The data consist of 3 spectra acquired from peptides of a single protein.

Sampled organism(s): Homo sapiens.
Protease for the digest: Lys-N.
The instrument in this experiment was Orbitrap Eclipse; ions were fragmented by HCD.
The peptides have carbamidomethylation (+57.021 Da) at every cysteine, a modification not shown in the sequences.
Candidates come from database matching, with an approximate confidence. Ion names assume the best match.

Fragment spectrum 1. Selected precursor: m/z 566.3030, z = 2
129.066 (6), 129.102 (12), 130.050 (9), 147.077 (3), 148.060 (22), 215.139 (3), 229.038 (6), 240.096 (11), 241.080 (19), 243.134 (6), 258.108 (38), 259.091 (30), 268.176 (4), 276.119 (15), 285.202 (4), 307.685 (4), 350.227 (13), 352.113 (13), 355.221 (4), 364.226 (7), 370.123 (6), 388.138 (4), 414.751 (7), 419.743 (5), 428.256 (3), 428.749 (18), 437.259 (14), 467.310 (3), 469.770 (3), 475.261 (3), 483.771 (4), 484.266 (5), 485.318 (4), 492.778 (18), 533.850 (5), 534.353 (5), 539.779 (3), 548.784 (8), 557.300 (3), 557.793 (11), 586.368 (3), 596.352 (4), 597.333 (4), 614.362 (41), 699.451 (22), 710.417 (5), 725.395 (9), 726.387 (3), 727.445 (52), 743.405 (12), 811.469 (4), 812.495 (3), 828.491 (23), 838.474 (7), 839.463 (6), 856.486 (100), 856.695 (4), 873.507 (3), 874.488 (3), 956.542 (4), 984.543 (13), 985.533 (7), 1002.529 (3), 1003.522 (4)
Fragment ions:
mz,ion
148.060,y1 +E
276.119,y2 +Q
285.202,b2 +KR
485.318,b4 +VT
614.362,b5 +E
307.685,b5^2
727.445,b6 +L
364.226,b6^2
856.486,b7 +E
428.749,b7^2
984.543,b8 +Q
492.778,b8^2
130.050,y1-H2O
258.108,y2-H2O
259.091,y2-NH3
388.138,y3-NH3
268.176,b2-NH3
467.310,b4-H2O
596.352,b5-H2O
597.333,b5-NH3
710.417,b6-NH3
355.221,b6-H2O^2
838.474,b7-H2O
839.463,b7-NH3
419.743,b7-H2O^2
483.771,b8-H2O^2
484.266,b8-NH3^2
586.368,a5
699.451,a6
828.491,a7
557.300,precursor-H2O^2
557.793,precursor-NH3^2
215.139,EL-CO internal
243.134,EL internal
Putative peptide: KRVTELEQE
Reliability: firm

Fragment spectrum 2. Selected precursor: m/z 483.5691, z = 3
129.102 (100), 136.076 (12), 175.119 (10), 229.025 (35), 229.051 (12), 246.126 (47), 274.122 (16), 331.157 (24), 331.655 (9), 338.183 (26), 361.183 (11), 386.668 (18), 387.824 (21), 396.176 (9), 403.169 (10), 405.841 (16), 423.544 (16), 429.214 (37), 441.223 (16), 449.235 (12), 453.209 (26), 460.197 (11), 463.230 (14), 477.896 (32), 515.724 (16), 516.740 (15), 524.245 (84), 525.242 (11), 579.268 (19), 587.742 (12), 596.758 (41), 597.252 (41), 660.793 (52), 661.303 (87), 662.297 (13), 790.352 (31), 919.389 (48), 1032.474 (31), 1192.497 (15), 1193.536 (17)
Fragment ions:
mz,ion
338.183,y2 +RY
453.209,y3 +D
524.245,y4 +A
661.303,y5 +H
331.157,y5^2
790.352,y6 +E
919.389,y7 +E
460.197,y7^2
1032.474,y8 +I
516.740,y8^2
1192.497,y9 +C
596.758,y9^2
660.793,y10^2 +K
129.102,b2^2 +KK
463.230,b7^2
386.668,y6-H2O^2
587.742,y9-H2O^2
477.896,precursor-NH3^3
246.126,CI-CO internal
274.122,CI internal
136.076,imm Y
Putative peptide: KKCIEEHADRY
Reliability: firm

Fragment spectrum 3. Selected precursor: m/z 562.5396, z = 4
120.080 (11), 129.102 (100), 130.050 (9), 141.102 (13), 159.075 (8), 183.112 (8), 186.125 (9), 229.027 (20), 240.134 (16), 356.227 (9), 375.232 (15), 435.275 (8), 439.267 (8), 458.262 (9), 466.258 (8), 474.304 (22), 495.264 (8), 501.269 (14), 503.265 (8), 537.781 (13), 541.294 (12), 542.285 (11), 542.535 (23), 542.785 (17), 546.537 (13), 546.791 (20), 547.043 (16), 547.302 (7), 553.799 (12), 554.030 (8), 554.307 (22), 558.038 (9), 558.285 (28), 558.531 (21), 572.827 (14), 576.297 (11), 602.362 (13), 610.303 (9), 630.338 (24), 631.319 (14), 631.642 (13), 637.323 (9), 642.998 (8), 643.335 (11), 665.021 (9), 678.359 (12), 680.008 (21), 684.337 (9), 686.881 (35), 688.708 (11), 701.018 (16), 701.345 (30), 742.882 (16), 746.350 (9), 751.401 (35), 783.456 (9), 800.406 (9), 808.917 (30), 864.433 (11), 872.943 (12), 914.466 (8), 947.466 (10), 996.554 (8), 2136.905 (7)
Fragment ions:
mz,ion
375.232,y3 +LRS
474.304,y4 +V
602.362,y5 +Q
572.827,y9^2
630.338,y10^2 +D
686.881,y11^2 +L
458.262,y11^3
751.401,y12^2 +E
501.269,y12^3
808.917,y13^2 +D
872.943,y14^2 +Q
356.227,b3 +KQV
503.265,b4 +M(ox)
631.319,b5 +Q
746.350,b6 +D
678.359,y11-NH3^2
742.882,y12-NH3^2
800.406,y13-NH3^2
864.433,y14-NH3^2
240.134,b2-NH3
120.080,b2-H2O^2
439.267,b4-CH4SO
546.537,precursor-CH4SO^4
558.038,precursor-H2O^4
558.285,precursor-NH3^4
546.791,precursor-CH4SO^4 13C
547.043,precursor-CH4SO^4 13C2
558.531,precursor-NH3^4 13C
Putative peptide: KQVM(ox)QDELDRKEEQVLRS
Reliability: firm

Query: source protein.
Unconventional myosin-Va (MYO5A, Q9Y4I1).